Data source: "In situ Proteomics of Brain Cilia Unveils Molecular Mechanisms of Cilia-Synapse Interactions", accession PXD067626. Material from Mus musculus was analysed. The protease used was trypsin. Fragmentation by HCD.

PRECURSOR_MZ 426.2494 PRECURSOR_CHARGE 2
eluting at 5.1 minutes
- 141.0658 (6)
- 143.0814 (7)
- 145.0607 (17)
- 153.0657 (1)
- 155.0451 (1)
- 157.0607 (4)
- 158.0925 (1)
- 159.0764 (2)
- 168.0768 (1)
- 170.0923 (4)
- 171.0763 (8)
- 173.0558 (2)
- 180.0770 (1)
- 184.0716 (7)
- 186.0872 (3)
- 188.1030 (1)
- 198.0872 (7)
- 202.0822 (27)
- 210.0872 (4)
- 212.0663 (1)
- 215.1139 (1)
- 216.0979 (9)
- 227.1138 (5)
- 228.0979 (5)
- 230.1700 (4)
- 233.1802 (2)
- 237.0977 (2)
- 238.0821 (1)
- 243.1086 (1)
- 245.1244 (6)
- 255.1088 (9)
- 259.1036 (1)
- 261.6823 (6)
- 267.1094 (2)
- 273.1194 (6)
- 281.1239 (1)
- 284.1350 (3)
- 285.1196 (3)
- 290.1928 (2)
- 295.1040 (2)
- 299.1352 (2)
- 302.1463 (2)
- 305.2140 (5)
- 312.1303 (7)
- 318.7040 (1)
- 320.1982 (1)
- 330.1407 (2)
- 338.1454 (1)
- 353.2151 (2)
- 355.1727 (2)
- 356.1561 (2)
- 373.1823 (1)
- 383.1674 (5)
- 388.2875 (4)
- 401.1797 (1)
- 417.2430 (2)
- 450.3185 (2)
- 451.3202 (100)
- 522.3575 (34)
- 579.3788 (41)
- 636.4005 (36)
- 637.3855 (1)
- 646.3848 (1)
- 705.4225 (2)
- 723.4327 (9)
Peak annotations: 451.3202 = y1; 522.3575 = y2; 579.3788 = y3; 636.4005 = y4; 318.7040 = y4^2+; 723.4327 = y5; 216.0979 = b3; 273.1194 = b4; 330.1407 = b5; 401.1797 = b6; 705.4225 = y5-18; 353.2151 = y5-18^2+; 198.0872 = b3-18; 255.1088 = b4-18; 312.1303 = b5-18; 383.1674 = b6-18; 188.1030 = a3; 245.1244 = a4; 302.1463 = a5; 373.1823 = a6; 417.2430 = parent-18^2+; 141.0658 = internal AS-18; 145.0607 = internal SG; 159.0764 = internal AS; 184.0716 = internal SGG-18; 186.0872 = internal GGA; 202.0822 = internal SGG; 305.2140 = tag ion
Top candidate: GASGGAK[TMTpro]
Est. probability: 0.98
Molecular formula: C29[13C]7H63N9[15N]2O12; Calculated monoisotopic mass: 850.4833 Da; Mass error: +1.1 ppm; Matched intensity: 79%; Bonds covered: 5 of 6; Protein: Adhesion G protein-coupled receptor L1 (Adgrl1, Q80TR1); Residues: 1289-1295; Protein's organism: Mus musculus; Observed mass: 850.484 Da